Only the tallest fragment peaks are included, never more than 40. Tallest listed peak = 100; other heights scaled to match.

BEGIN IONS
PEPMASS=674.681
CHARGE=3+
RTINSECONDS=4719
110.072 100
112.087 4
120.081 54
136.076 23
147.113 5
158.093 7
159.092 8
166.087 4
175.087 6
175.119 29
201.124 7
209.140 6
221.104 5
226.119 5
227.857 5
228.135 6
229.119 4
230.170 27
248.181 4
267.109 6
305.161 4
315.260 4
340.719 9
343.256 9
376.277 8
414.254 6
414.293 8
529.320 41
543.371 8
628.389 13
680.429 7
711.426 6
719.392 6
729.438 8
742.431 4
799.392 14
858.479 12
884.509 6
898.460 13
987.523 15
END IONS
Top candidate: (+229.16)-LADVTEEHVQW(+15.99)FFR (70%); another sequence or form (30%)
Measured neutral mass: 2021.021 Da
Assignments:
* 110.072 = H immonium
* 112.087 = R-NH3 immonium
* 120.081 = F immonium
* 158.093 = y1-NH3
* 159.092 = W immonium
* 175.119 = y1
* 201.124 = int. VT
* 228.135 = int. VQ
* 230.170 = cleaved tag
* 267.109 = int. EH
* 305.161 = y2-NH3
* 315.260 = a1
* 343.256 = b1
* 414.293 = b2
* 529.320 = b3
* 628.389 = b4
* 711.426 = b5-H2O
* 729.438 = b5
* 799.392 = y5
* 858.479 = b6
* 898.460 = y6
* 987.523 = b7

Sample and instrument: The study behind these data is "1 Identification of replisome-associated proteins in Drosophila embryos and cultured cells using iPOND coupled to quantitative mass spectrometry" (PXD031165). Taxon: Drosophila melanogaster. Experimental condition: extract: iPOND streptavidin pull-down of EdU-labelled nascent chromatin; multiplexed conditions: EdU pulse and thymidine chase replicates. Peptides were produced with trypsin as the protease. Fragmentation technique: HCD.